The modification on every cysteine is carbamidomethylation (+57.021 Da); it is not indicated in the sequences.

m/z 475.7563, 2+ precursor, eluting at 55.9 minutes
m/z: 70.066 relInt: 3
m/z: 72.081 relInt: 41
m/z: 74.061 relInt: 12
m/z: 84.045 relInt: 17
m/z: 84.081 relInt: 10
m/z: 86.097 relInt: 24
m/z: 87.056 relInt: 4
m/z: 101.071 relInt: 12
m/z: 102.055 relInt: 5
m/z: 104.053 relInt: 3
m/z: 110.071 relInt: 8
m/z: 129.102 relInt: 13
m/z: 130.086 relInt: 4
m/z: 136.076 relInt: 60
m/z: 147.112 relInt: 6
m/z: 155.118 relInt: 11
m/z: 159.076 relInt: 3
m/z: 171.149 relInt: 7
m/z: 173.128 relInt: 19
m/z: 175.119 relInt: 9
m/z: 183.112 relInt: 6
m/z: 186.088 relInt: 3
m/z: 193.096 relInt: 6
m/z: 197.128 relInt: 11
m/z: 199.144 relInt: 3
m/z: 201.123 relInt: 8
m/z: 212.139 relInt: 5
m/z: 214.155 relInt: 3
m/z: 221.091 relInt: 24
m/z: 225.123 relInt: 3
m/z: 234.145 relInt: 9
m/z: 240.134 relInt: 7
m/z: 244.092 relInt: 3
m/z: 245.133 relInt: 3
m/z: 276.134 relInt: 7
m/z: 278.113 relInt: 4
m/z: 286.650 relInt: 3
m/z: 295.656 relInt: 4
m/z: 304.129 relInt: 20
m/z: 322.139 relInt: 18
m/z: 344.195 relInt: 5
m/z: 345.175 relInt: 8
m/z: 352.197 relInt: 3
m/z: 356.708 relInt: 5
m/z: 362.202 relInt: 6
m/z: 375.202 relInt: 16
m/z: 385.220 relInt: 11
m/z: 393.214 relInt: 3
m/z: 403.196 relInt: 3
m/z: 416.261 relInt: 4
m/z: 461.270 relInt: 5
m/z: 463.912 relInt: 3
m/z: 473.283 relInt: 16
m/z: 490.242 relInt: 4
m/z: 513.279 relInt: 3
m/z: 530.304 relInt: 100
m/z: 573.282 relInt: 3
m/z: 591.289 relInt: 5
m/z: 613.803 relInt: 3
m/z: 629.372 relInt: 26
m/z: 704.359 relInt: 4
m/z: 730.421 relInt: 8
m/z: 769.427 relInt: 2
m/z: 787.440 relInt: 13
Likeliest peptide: YGTVGGGLAR (almost certain, 99%)
Formula: C41H67N13O13 | Calculated monoisotopic mass: 949.4981 Da | Precursor error: -0.1 ppm | Share of listed intensity explained: 65% | Protein's organism: Drosophila melanogaster | Precursor neutral mass: 949.498 Da
Annotated peaks:
m/z: 70.066 relInt: 3 ion: ?
m/z: 72.081 relInt: 41 ion: imm V
m/z: 74.061 relInt: 12 ion: imm T
m/z: 84.045 relInt: 17 ion: ?
m/z: 84.081 relInt: 10 ion: ?
m/z: 86.097 relInt: 24 ion: imm L/I
m/z: 87.056 relInt: 4 ion: ?
m/z: 101.071 relInt: 12 ion: ?
m/z: 102.055 relInt: 5 ion: ?
m/z: 104.053 relInt: 3 ion: ?
m/z: 110.071 relInt: 8 ion: ?
m/z: 129.102 relInt: 13 ion: ?
m/z: 130.086 relInt: 4 ion: ?
m/z: 136.076 relInt: 60 ion: imm Y
m/z: 147.112 relInt: 6 ion: ?
m/z: 155.118 relInt: 11 ion: ?
m/z: 159.076 relInt: 3 ion: int. GT
m/z: 171.149 relInt: 7 ion: ?
m/z: 173.128 relInt: 19 ion: int. TV-28
m/z: 175.119 relInt: 9 ion: y1
m/z: 183.112 relInt: 6 ion: int. TV-18
m/z: 186.088 relInt: 3 ion: ?
m/z: 193.096 relInt: 6 ion: a2
m/z: 197.128 relInt: 11 ion: ?
m/z: 199.144 relInt: 3 ion: ?
m/z: 201.123 relInt: 8 ion: int. TV
m/z: 212.139 relInt: 5 ion: ?
m/z: 214.155 relInt: 3 ion: ?
m/z: 221.091 relInt: 24 ion: b2
m/z: 225.123 relInt: 3 ion: ?
m/z: 234.145 relInt: 9 ion: ?
m/z: 240.134 relInt: 7 ion: ?
m/z: 244.092 relInt: 3 ion: ?
m/z: 245.133 relInt: 3 ion: ?
m/z: 276.134 relInt: 7 ion: ?
m/z: 278.113 relInt: 4 ion: ?
m/z: 286.650 relInt: 3 ion: ?
m/z: 295.656 relInt: 4 ion: ?
m/z: 304.129 relInt: 20 ion: b3-18
m/z: 322.139 relInt: 18 ion: b3
m/z: 344.195 relInt: 5 ion: ?
m/z: 345.175 relInt: 8 ion: ?
m/z: 352.197 relInt: 3 ion: ?
m/z: 356.708 relInt: 5 ion: y8-18^2
m/z: 362.202 relInt: 6 ion: ?
m/z: 375.202 relInt: 16 ion: ?
m/z: 385.220 relInt: 11 ion: y9-18^2
m/z: 393.214 relInt: 3 ion: ?
m/z: 403.196 relInt: 3 ion: b4-18
m/z: 416.261 relInt: 4 ion: y4
m/z: 461.270 relInt: 5 ion: ?
m/z: 463.912 relInt: 3 ion: ?
m/z: 473.283 relInt: 16 ion: y5
m/z: 490.242 relInt: 4 ion: ?
m/z: 513.279 relInt: 3 ion: y6-17
m/z: 530.304 relInt: 100 ion: y6
m/z: 573.282 relInt: 3 ion: ?
m/z: 591.289 relInt: 5 ion: ?
m/z: 613.803 relInt: 3 ion: ?
m/z: 629.372 relInt: 26 ion: y7
m/z: 704.359 relInt: 4 ion: ?
m/z: 730.421 relInt: 8 ion: y8
m/z: 769.427 relInt: 2 ion: y9-18
m/z: 787.440 relInt: 13 ion: y9

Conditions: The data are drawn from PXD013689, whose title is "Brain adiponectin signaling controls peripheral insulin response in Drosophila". The sample material stems from Drosophila melanogaster. Experimental condition: material: whole larvae lysate; extract: anti-Myc immunoprecipitation. Proteins were proteolysed with trypsin. Instrument | Q Exactive.